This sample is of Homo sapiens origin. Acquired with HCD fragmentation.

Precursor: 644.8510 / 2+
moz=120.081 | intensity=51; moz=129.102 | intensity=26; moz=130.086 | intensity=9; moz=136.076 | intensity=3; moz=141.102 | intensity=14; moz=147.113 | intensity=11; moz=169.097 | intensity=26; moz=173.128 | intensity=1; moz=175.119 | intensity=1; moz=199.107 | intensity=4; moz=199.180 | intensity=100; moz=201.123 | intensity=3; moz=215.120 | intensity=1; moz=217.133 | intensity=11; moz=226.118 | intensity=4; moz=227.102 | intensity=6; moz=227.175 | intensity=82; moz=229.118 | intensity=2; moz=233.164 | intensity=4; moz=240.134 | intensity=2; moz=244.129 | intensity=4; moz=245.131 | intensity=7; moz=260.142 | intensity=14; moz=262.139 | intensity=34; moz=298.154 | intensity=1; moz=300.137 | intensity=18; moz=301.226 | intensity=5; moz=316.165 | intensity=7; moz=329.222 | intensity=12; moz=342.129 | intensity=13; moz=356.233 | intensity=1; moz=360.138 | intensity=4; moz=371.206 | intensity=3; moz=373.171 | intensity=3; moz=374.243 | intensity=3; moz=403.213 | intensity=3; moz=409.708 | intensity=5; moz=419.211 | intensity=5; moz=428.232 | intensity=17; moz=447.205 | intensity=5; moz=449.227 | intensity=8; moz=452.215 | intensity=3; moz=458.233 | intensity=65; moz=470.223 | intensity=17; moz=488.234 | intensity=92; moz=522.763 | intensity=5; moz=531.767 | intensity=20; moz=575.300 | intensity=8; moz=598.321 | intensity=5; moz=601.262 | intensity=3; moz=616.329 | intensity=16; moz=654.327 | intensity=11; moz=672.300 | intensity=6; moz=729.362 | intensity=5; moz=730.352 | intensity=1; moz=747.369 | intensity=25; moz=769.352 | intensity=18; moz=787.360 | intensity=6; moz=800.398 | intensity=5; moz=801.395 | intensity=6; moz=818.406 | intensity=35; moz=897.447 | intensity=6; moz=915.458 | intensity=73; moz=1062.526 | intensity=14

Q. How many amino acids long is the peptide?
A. 11 amino acid residues.

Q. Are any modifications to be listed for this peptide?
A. No modification to report.

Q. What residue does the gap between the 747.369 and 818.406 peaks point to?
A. A residue mass of 71.037, that of alanine (A), matches the observed gap of 71.037.

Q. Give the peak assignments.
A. 147.113 y1+ +K; 262.139 y2+ +D; 488.234 y4+ +PE; 616.329 y5+ +K; 747.369 y6+ +M; 818.406 y7+ +A; 409.708 y7++; 915.458 y8+ +P; 458.233 y8++; 1062.526 y9+ +F; 531.767 y9++; 227.175 b2+ +LL; 374.243 b3+ +F; 129.102 y1-H2O+; 130.086 y1-NH3+; 244.129 y2-H2O+; 373.171 y3-H2O+; 470.223 y4-H2O+; 598.321 y5-H2O+; 729.362 y6-H2O+; 800.398 y7-H2O+; 897.447 y8-H2O+; 449.227 y8-H2O++; 522.763 y9-H2O++; 356.233 b3-H2O+; 199.180 a2+; 141.102 internal-PA-CO; 169.097 internal-PA; 199.107 internal-PE-CO; 227.102 internal-PE; 260.142 internal-MK; 300.137 internal-PAM; 316.165 internal-FPA; 342.129 internal-PED; 428.232 internal-PAMK; 447.205 internal-FPAM; 654.327 internal-PAMKPE; 120.081 immonium F

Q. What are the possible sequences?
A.
  LLFPAMKPEDK: firm